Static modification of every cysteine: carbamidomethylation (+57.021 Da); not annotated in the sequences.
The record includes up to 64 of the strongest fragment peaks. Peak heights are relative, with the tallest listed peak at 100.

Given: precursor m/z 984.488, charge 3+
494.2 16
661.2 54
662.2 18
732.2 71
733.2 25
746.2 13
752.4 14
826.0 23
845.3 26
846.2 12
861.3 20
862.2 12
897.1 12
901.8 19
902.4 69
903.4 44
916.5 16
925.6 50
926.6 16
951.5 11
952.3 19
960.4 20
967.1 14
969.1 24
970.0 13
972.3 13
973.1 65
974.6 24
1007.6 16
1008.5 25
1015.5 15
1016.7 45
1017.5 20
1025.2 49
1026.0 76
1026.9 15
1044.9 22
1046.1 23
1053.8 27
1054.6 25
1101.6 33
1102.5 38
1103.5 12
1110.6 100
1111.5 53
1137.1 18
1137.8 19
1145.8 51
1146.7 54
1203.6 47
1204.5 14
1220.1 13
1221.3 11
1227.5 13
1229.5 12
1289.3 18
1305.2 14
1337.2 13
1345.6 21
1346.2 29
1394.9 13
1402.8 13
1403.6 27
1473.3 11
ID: QVEWAHLPEVNEAFAQSLGIADGNLDK
How sure: secure
Observed mass: 2950.442 Da
Order not fixed by the main ion series: Q1-A13, G23-L25, D26-K27
Peak labels: {"661.2": "y6", "732.2": "y7", "845.3": "y8", "902.4": "y9", "1015.5": "y10", "1102.5": "y11", "752.4": "b13(2+)", "826.0": "b14(2+)", "861.3": "b15(2+)", "925.6": "b16(2+)", "969.1": "b17(2+)", "1025.2": "b18(2+)", "1110.6": "b20(2+)", "1145.8": "b21(2+)", "1203.6": "b22(2+)", "1345.6": "b25(2+)", "916.5": "b16-18(2+)", "1016.7": "b18-18(2+)", "1137.1": "b21-18(2+)", "1044.9": "y20(2+) or b19-18(2+)", "1289.3": "b24(2+) or y24-18(2+)", "662.2": "y6 iso1", "733.2": "y7 iso1", "846.2": "y8 iso1", "903.4": "y9 iso1", "1103.5": "y11 iso1"}

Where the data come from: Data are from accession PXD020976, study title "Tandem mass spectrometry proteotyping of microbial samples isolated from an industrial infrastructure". Protein cleavage by trypsin. The mass spectrometer used for acquisition was LTQ Orbitrap. The fragment scans are low resolution (about ±0.5 m/z).